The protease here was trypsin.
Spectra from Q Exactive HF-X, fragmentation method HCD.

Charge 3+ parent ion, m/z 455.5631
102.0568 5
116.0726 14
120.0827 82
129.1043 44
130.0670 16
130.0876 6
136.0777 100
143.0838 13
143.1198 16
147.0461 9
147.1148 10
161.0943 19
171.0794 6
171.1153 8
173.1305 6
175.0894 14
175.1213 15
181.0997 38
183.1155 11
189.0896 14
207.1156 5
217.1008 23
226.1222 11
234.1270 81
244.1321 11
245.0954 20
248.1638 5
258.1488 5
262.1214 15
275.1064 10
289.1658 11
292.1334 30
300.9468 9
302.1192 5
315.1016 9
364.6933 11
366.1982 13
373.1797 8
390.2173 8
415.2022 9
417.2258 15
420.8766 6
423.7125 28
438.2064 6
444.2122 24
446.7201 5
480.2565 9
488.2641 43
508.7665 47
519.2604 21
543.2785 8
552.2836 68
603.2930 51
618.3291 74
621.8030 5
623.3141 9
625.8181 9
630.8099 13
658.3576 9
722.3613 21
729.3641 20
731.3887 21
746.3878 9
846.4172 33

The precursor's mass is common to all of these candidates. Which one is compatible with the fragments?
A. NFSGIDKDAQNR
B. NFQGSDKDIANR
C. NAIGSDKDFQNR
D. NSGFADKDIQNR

A, i.e. NFSGIDKDAQNR.

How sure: secure
Identified fragments:
mz,ion
120.0827,immonium F
143.1198,internal-GI-28
171.1153,internal-GI
175.1213,y1
234.1270,a2
244.1321,internal-DK
245.0954,b2-17
258.1488,internal-SGI
262.1214,b2
289.1658,y2
292.1334,internal-FSG
366.1982,y6^2
373.1797,internal-SGID
415.2022,y7-17^2
417.2258,y3
423.7125,y7^2
480.2565,y8^2
488.2641,y4
508.7665,y9^2
519.2604,b5
543.2785,y10-18^2
552.2836,y10^2
603.2930,y5
625.8181,y11^2
731.3887,y6
846.4172,y7